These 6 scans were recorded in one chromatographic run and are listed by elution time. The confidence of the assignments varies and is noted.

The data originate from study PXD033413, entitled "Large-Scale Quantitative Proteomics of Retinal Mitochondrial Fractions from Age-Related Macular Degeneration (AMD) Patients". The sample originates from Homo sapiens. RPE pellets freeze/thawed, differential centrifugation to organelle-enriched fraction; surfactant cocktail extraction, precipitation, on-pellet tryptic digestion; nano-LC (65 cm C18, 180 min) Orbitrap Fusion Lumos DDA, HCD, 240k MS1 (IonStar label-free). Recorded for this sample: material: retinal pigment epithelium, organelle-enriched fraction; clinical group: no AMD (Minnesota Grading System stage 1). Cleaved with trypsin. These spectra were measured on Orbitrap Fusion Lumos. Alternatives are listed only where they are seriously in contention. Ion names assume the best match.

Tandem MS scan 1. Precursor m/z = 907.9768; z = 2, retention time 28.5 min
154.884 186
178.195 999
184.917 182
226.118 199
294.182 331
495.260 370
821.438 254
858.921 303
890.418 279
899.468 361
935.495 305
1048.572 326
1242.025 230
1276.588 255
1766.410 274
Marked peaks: 226.118 [b2-NH3], 294.182 [y2], 495.260 [y4], 821.438 [y7], 899.468 [parent-NH3++], 935.495 [y8], 1048.572 [y9]
Best hit: KNKGDSHLNVQVSNFK - 0.90
Mass error: -2.4 ppm
Matched intensity: 44%
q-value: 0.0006
From protein: Protein LYRIC (MTDH, Q86UE4)
Residues: 246-261
Organism: Homo sapiens
Measured neutral mass: 1813.939 Da
Residues the ladder does not order: K1-H7, V10-V12, S13-N14, F15-K16

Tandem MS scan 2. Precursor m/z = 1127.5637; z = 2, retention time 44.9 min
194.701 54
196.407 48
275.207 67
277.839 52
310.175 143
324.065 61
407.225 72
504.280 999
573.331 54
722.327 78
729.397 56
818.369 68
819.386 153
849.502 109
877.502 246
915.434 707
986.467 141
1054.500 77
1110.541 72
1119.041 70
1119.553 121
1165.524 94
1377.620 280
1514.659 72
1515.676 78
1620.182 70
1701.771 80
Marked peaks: 275.207 [y2], 849.502 [a7], 877.502 [b7], 1054.500 [b17++], 1119.041 [parent-NH3++], 1119.553 [parent-NH3++ iso1], 1165.524 [y9], 1377.620 [y11], 1514.659 [y12]
Best hit: KLALQWHPDNFQNEEEKK - 0.60
Measured neutral mass: 2253.113 Da

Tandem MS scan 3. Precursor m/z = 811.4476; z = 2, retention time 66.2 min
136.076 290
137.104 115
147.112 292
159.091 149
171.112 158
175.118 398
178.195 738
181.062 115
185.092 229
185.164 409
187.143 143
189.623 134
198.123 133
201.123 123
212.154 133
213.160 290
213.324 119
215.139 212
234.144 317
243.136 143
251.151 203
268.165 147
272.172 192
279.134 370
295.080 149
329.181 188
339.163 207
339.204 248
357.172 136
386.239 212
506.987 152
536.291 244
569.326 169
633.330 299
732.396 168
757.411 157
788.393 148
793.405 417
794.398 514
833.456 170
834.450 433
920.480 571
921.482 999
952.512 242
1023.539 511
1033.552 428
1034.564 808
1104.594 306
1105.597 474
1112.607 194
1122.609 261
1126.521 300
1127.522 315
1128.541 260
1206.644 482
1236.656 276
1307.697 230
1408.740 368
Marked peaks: 136.076 [immonium Y], 147.112 [y1], 198.123 [b2-H2O], 234.144 [y2], 329.181 [SIQ internal], 386.239 [b4], 757.411 [b8], 952.512 [y8], 1023.539 [y9], 1104.594 [y10-H2O], 1105.597 [y10-NH3], 1112.607 [b11], 1122.609 [y10], 1236.656 [y11]
Best hit: KSAVNVASIQNYLSK - 0.99
Mass error: -1.8 ppm
Matched intensity: 23%
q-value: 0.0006
From protein: NBAS subunit of NRZ tethering complex (NBAS, A2RRP1)
Residues: 563-577
Organism: Homo sapiens
Measured neutral mass: 1620.881 Da
Residues the ladder does not order: K1-V4, I9-N11, Y12-L13

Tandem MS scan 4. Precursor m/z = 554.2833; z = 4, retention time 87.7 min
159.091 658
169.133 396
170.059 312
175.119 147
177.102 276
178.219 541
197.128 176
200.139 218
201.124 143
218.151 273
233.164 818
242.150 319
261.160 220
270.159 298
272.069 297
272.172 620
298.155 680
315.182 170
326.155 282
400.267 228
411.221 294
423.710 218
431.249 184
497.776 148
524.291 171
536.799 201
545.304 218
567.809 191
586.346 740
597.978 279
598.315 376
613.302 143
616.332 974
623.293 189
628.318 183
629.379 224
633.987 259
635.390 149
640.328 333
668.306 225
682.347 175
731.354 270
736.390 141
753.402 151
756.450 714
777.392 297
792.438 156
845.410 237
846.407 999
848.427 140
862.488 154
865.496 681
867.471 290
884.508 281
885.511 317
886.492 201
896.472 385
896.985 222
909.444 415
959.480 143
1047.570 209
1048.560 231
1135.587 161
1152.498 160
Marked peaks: 159.091 [immonium W], 175.119 [y1], 272.172 [y2], 298.155 [b2-NH3], 315.182 [b2], 326.155 [PPM internal], 400.267 [y3], 411.221 [y10+++], 524.291 [y8++], 567.809 [y9++], 586.346 [y4], 616.332 [y10++], 623.293 [b5-NH3], 640.328 [b5], 668.306 [PPMIDN internal], 736.390 [b6-NH3], 753.402 [b6], 756.450 [y6], 884.508 [y7], 885.511 [y7 iso1], 1047.570 [y8]
Best hit: WKPPMIDNPSYQGIWKPR picked at isotope +1 - 0.90
Matched intensity: 39%
Measured neutral mass: 2213.104 Da (M+1 peak)
Residues the ladder does not order: W1-K2, P3-M5, D7-N8, G13-I14

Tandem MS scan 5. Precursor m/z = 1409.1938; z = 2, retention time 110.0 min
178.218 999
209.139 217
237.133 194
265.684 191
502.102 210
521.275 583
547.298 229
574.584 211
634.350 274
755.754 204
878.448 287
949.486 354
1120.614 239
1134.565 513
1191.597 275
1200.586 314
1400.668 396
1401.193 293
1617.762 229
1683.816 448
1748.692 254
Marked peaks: 209.139 [a2], 237.133 [b2], 521.275 [y4], 547.298 [b6], 634.350 [y5], 878.448 [b9], 949.486 [b10], 1134.565 [b12], 1191.597 [b13], 1200.586 [y10], 1400.668 [parent-NH3++], 1617.762 [b17], 1683.816 [y15]
Best hit: HVGPGVLSMANAGPNTNGSQFFIC(cam)TIK - 0.90
Mass error: -0.3 ppm
Matched intensity: 62%
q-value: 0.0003
From protein: Peptidyl-prolyl cis-trans isomerase F, mitochondrial (PPIF, P30405)
Residues: 134-160
Organism: Homo sapiens
Measured neutral mass: 2816.373 Da
Residues the ladder does not order: H1-V2, G3-V6, L7-M9, N11-A12, P14-N17, G18-F22, C24-K27

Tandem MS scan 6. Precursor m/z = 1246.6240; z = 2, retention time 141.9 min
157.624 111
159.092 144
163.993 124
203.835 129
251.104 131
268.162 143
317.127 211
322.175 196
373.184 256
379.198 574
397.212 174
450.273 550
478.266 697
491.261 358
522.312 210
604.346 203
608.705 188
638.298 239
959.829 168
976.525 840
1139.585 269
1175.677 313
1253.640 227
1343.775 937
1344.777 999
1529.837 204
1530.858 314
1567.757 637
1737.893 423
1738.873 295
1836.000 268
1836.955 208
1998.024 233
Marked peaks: 159.092 [immonium W], 317.127 [GVC(cam) internal], 322.175 [b3-H2O], 379.198 [b4-H2O], 397.212 [b4], 478.266 [b5-H2O], 491.261 [y4], 604.346 [y5], 638.298 [b6-H2O], 976.525 [y8], 1139.585 [y9], 1253.640 [y10], 1567.757 [y13], 1737.893 [y15], 1836.955 [y16]
Best hit: EPLGVC(cam)VGIGAWNYPFQIASWK - 0.90
Mass error: -1.0 ppm
Matched intensity: 49%
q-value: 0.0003
From protein: 4-trimethylaminobutyraldehyde dehydrogenase (ALDH9A1, P49189)
Residues: 145-166
Organism: Homo sapiens
Measured neutral mass: 2491.233 Da
Residues the ladder does not order: E1-G4, V5-C6, G8-I9, G10-W12, P15-Q17, A19-K22